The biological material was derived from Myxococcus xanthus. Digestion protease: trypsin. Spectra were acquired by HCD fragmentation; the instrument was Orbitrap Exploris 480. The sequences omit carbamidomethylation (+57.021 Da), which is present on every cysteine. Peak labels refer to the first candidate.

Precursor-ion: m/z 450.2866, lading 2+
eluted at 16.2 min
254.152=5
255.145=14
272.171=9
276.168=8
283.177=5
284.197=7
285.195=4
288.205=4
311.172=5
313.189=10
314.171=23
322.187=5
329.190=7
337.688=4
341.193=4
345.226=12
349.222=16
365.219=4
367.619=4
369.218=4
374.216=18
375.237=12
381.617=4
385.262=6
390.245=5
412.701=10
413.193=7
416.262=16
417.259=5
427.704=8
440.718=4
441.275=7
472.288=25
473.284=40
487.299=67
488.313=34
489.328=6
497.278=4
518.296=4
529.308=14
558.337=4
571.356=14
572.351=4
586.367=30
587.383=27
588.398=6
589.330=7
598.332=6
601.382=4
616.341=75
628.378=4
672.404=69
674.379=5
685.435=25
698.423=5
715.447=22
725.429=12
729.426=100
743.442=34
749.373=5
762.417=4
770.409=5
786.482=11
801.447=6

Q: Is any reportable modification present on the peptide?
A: No reportable modification.

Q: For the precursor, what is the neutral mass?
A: The expression (m/z − 1.00728) × 2 evaluates to 898.559 Da.

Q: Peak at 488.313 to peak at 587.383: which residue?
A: Here the gap is 99.070, a match for valine (V) with its residue mass of 99.068.

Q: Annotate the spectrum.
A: y(4) at 488.31 | y(5) at 587.38 | y(6) at 715.45 | y(6)-H2O++ at 349.22 | y(3) at 375.24 | y(7) at 786.48 | b(3) at 313.19 | y(2) at 276.17 | precursor-H2O++ at 441.28 | y(6)-NH3 at 698.42 | a(3) at 285.20

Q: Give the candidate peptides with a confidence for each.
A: LAQVLVTR
Conf.: firm
Probably mixed in: AVLEAAGIR (2+, m/z 450.27): b(3) at 284.20 | y(2) at 288.21 | y(3) at 345.23 | y(4) at 416.26 | y(5) at 487.30 | y(6) at 616.34 | y(7) at 729.43